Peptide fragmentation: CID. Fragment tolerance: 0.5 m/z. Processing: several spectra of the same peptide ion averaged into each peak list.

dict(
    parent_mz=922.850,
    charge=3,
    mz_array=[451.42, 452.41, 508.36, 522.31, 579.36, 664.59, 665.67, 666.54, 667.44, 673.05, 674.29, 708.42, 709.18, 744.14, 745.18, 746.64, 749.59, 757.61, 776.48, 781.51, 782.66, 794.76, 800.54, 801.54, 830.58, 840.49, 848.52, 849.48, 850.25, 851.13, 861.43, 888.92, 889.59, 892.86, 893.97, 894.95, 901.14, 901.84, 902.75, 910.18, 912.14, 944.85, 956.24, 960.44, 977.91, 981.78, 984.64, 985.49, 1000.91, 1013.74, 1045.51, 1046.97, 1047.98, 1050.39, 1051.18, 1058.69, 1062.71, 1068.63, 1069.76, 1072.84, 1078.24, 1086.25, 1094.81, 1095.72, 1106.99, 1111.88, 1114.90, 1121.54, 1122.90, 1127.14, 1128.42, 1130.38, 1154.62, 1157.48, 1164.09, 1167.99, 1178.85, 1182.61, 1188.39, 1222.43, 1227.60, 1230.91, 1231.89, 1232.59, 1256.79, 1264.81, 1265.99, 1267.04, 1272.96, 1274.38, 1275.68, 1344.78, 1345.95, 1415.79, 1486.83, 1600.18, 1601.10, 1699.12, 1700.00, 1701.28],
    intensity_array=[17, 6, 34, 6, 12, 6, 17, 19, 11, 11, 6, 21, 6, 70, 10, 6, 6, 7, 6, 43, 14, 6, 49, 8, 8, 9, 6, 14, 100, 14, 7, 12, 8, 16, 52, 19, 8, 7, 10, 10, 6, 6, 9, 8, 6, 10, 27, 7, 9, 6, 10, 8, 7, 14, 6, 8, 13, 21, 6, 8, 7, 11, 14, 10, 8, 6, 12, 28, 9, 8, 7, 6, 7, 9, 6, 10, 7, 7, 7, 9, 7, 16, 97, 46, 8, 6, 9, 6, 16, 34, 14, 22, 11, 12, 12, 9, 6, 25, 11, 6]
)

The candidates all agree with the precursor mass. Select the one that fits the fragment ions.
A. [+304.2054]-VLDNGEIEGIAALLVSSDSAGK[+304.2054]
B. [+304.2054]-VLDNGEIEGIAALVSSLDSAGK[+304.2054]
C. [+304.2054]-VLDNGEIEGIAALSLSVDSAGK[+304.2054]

Candidate B.

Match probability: 0.99
Fragment ions: 850.25 = b14++, 1231.89 = b9, 744.14 = b12++, 893.97 = b15++, 800.54 = b13++, 781.51 = y5, 508.36 = y2, 984.64 = b17-H2O++, 1699.12 = b14, 1344.78 = b10, 708.42 = b11++, 1068.63 = y8, 666.54 = y4, 451.42 = y1, 1094.81 = b19++, 782.66 = y5 13C, 1486.83 = b12, 579.36 = y3, 1415.79 = b11, 1345.95 = b10 13C, 1700.00 = b14 13C, 981.78 = y7, 746.64 = b4, 452.41 = y1 13C, 1130.38 = b20++, 1069.76 = y8 13C